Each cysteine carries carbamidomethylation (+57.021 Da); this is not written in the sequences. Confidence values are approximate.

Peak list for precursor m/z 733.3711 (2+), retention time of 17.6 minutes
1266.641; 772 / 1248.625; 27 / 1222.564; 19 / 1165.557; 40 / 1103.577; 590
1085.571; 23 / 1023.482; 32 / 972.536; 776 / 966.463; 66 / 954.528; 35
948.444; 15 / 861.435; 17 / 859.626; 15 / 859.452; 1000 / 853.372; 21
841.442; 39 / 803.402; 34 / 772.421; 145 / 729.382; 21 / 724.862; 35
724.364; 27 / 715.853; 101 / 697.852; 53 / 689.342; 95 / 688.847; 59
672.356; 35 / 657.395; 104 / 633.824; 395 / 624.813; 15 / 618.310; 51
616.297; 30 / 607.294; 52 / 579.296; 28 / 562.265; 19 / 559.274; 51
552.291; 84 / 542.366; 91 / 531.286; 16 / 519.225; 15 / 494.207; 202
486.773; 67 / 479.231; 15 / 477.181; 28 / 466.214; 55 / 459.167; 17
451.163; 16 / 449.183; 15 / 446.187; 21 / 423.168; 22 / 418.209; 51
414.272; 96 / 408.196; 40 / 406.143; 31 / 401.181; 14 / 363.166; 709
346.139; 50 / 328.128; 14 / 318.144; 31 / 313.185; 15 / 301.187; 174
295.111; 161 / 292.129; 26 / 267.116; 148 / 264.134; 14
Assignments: y3 301.187 | y4 414.272 | y5 542.366 | y6 657.395 | y7 772.421 | y8 859.452 | y9 972.536 | y9^2 486.773 | y10 1103.577 | y10^2 552.291 | y11 1266.641 | y11^2 633.824 | y12^2 697.852 | b3 363.166 | b4 494.207 | b5 607.294 | b10 1165.557 | y8-H2O 841.442 | y9-H2O 954.528 | y10-H2O 1085.571 | y11-H2O 1248.625 | y11-H2O^2 624.813 | y12-H2O^2 688.847 | y12-NH3^2 689.342 | b3-NH3 346.139 | b4-NH3 477.181 | a4 466.214 | a5 579.296 | p-H2O^2 724.364 | p-NH3^2 724.862 | internal QY-CO 264.134 | internal YM-CO 267.116 | internal QY 292.129 | internal YM 295.111 | internal YMI 408.196 | internal QYM 423.168 | internal SDDK 446.187
Best hit: AQYMISDDKIGPK, probability 0.99
PTMs: none
Elemental formula: C64H104N16O21S
Monoisotopic mass: 1464.7283 Da
Intensity explained: 89%
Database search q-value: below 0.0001
Protein match: Adventurous gliding motility protein AgmX (agmX, Q1D2V2)
Position in protein: 10-22
Protein's organism: Myxococcus xanthus

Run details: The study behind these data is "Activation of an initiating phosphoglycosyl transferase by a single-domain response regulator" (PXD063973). The sample under study is from Myxococcus xanthus DK 1622. Peptides were generated by digestion with trypsin. Setup: Orbitrap Exploris 480, HCD.